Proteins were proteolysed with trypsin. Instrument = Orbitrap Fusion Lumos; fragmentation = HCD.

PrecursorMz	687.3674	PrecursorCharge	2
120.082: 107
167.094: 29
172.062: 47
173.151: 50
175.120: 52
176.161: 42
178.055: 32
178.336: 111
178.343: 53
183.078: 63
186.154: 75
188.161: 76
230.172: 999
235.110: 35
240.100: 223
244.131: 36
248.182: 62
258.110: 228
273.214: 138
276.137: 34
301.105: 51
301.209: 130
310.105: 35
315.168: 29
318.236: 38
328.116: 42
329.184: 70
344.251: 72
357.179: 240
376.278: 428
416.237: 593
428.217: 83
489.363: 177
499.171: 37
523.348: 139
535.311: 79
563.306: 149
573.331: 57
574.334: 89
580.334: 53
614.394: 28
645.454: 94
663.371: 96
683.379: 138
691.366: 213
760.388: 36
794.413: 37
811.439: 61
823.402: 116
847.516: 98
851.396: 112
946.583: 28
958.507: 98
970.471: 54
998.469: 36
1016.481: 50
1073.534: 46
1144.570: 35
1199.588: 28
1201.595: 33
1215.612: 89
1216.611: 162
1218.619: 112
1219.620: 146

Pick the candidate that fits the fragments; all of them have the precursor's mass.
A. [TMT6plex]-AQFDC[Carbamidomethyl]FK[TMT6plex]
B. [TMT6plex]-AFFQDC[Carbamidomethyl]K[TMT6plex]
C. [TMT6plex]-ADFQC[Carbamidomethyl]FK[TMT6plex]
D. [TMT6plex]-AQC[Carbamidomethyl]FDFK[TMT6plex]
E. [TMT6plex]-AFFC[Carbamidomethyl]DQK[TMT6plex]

Option C: [TMT6plex]-ADFQC[Carbamidomethyl]FK[TMT6plex]. Count of matched b and y ions: 8 for A, 4 for B, 12 for C, 6 for D and 4 for E.

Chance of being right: 0.99
Marked peaks:
120.082,Imm-F
230.172,tag ion
273.214,a1
301.209,b1
376.278,y1
416.237,b2
523.348,y2
535.311,a3
563.306,b3
663.371,a4
683.379,y3
691.366,b4
794.413,y4-NH3
811.439,y4
823.402,a5
851.396,b5
958.507,y5
970.471,a6
998.469,b6
1073.534,y6